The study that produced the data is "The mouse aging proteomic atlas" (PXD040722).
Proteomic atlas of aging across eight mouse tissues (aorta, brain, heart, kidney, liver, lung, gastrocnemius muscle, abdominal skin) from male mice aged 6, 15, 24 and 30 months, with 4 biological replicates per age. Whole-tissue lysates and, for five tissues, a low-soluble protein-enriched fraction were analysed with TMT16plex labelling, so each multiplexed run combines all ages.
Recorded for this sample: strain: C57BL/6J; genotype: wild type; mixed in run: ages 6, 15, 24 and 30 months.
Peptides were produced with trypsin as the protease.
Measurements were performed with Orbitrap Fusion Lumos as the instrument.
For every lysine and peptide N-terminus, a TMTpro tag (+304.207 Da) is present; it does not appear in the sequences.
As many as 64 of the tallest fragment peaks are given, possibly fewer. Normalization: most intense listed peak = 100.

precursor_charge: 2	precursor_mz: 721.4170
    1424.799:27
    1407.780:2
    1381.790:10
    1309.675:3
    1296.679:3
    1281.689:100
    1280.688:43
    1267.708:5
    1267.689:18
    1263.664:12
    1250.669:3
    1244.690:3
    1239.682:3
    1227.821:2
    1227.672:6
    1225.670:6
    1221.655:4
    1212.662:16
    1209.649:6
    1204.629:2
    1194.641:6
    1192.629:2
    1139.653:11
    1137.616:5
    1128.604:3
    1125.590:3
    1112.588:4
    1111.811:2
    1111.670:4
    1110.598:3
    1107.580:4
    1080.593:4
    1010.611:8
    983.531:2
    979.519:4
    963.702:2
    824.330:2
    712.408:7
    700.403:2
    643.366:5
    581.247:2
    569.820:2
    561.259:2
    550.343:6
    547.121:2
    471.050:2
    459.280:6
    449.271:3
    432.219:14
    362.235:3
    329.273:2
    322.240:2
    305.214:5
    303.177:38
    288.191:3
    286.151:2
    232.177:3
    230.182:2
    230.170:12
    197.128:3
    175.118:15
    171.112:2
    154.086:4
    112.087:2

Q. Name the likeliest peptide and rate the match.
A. GSKEEQR
Conf.: very strong

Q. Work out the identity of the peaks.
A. {"303.18": "y2", "175.12": "y1", "432.22": "y3", "1139.65": "b5", "1010.61": "b4", "712.41": "precursor-H2O(2+)", "1267.71": "b6", "305.21": "intact tag", "1080.59": "y6", "362.24": "b1", "449.27": "b2", "112.09": "R-NH3 immonium", "561.26": "y4", "286.15": "y2-NH3"}

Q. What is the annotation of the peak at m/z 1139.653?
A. m/z 1139.653 is labelled b5, which refers to the first 5 residues (GSKEE), charge 1+.

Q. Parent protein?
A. Mitochondrial fission 1 protein (Fis1, Q9CQ92), residues 65 to 71.

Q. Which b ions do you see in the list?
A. b1, b2, b4, b5 and b6.

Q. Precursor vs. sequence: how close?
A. Calc. m/z 721.4164, error +0.9 ppm.